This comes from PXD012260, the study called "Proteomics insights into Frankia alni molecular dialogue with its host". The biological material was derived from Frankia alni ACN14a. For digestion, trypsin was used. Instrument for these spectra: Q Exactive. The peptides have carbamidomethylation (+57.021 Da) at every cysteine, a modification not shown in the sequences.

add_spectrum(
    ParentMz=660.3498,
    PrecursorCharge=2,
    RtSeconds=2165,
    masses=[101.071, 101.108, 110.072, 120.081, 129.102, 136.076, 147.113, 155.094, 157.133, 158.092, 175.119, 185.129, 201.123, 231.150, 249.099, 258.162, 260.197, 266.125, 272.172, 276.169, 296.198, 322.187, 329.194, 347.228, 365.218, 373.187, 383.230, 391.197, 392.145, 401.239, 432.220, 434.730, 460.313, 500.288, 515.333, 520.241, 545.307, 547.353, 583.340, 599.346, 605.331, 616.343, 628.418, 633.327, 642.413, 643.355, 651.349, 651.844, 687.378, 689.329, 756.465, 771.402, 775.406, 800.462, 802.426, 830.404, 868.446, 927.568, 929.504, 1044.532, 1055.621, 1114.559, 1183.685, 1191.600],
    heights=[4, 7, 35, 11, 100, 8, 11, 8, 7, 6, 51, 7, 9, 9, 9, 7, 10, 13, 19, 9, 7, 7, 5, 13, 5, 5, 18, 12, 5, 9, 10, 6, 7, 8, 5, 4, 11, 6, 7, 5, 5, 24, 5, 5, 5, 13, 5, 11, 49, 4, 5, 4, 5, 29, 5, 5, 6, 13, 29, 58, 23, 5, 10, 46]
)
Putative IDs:
1) KFDELAAIQER: confident, 99%
Bonds covered: 9 of 10
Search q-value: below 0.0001
Source protein: Circadian input-output histidine kinase CikA (FRAAL6414, Q0RBZ3)
Residues: 23-33
Species: Frankia alni
Neutral mass: 1318.685 Da
Order taken from the database: Q9-E10
Annotation: imm(Q) at 101.071, a1 at 101.108, imm(F) at 120.081, int(LA-CO) at 157.133, y1-NH3 at 158.092, y1 at 175.119, int(LA) at 185.129, b2-H2O at 258.162, b2 at 276.169, b3-H2O at 373.187, b3 at 391.197, int(FDE) at 392.145, y3 at 432.220, b4 at 520.241, y4 at 545.307, a5 at 605.331, y5 at 616.343, b5 at 633.327, prec-H2O++ at 651.349, prec-NH3++ at 651.844, y6 at 687.378, b7 at 775.406, y7 at 800.462, y8 at 929.504, y9 at 1044.532, y10 at 1191.600